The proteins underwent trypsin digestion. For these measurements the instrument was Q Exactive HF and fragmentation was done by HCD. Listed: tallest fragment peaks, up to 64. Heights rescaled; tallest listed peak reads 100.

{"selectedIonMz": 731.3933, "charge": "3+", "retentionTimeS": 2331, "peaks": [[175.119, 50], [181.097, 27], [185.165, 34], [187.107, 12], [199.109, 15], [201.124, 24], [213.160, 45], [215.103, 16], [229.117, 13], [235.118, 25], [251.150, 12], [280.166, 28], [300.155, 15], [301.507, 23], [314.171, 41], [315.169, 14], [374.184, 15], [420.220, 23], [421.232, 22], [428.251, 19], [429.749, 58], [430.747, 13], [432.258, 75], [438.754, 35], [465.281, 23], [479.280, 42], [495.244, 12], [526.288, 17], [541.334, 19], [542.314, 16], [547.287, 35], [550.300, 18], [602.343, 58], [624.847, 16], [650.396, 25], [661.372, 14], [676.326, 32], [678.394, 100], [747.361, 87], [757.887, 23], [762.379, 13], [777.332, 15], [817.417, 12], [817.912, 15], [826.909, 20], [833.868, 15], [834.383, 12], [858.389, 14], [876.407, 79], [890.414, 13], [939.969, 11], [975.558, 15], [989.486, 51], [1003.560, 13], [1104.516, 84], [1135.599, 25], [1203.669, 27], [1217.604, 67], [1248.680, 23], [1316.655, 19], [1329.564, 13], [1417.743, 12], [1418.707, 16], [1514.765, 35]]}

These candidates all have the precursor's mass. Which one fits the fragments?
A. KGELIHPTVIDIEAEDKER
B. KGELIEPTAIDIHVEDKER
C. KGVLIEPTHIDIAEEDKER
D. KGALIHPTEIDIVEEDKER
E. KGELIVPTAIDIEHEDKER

The answer is KGELIHPTVIDIEAEDKER, option A. The counts of b and y ions that match are 23 for A, 8 for B, 12 for C, 4 for D and 7 for E.

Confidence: 99%
Marked peaks: 175.119 [y1]; 181.097 [PT-H2O internal]; 185.165 [VI-CO internal]; 199.109 [PT internal]; 201.124 [TV internal]; 213.160 [VI internal]; 229.117 [ID internal]; 235.118 [HP internal]; 251.150 [IH internal]; 300.155 [GEL internal]; 315.169 [b3]; 374.184 [y6++]; 428.251 [b4]; 429.749 [b8-H2O++]; 432.258 [y3]; 438.754 [b8++]; 479.280 [b9-H2O++]; 495.244 [y8++]; 526.288 [PTVID internal]; 541.334 [b5]; 547.287 [y4]; 602.343 [b11++]; 650.396 [a6]; 661.372 [b6-NH3]; 676.326 [y5]; 678.394 [b6]; 747.361 [y6]; 757.887 [y13++]; 817.417 [y14-H2O++]; 817.912 [y14-NH3++]; 858.389 [y7-H2O]; 876.407 [y7]; 975.558 [b9]; 989.486 [y8]; 1104.516 [y9]; 1203.669 [b11]; 1217.604 [y10]; 1316.655 [y11]; 1417.743 [y12]; 1514.765 [y13]
Likely interfering peptide: VDVVLLSHDEHADNLDTSGR (3+, m/z 731.36): 215.103 [b2]; 314.171 [b3]; 420.220 [y4]; 762.379 [y7]; 1329.564 [y12]